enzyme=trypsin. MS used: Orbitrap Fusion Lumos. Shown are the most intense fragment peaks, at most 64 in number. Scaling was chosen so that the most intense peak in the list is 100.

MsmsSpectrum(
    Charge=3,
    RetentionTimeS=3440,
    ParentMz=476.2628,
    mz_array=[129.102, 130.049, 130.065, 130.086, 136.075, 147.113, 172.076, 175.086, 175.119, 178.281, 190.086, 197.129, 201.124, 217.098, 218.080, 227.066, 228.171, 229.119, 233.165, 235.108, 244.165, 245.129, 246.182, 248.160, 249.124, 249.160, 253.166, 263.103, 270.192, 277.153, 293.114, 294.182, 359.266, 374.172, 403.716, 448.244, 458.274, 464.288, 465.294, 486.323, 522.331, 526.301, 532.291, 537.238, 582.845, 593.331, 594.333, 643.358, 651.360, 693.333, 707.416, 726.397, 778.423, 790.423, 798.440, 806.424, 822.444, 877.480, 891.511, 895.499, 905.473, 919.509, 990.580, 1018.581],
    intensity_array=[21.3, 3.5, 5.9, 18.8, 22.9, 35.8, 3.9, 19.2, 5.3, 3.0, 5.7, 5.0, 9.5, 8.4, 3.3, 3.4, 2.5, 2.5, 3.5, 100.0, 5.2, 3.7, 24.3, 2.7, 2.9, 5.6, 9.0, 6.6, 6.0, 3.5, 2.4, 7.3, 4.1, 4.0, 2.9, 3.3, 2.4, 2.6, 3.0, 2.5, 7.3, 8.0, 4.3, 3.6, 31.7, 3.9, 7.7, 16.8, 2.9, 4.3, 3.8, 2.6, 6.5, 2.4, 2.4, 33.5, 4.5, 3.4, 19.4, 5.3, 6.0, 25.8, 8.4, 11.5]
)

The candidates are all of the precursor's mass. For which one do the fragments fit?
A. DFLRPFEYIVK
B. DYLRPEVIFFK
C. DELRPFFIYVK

It is A, DFLRPFEYIVK. Matched b and y ions by option: 11 for A, 2 for B and 3 for C.

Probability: 99%
Ion assignments:
129.10  y1-H2O
130.09  y1-NH3
136.08  imm Y
147.11  y1
228.17  y2-H2O
235.11  a2
245.13  internal PF
246.18  y2
249.16  internal YI-CO
263.10  b2
270.19  internal LR
277.15  internal YI
293.11  internal EY
359.27  y3
374.17  internal PFE
448.24  y7^2
522.33  y4
526.30  y8^2
532.29  b4
537.24  internal PFEY
582.85  y9^2
798.44  y6
877.48  y7-H2O
895.50  y7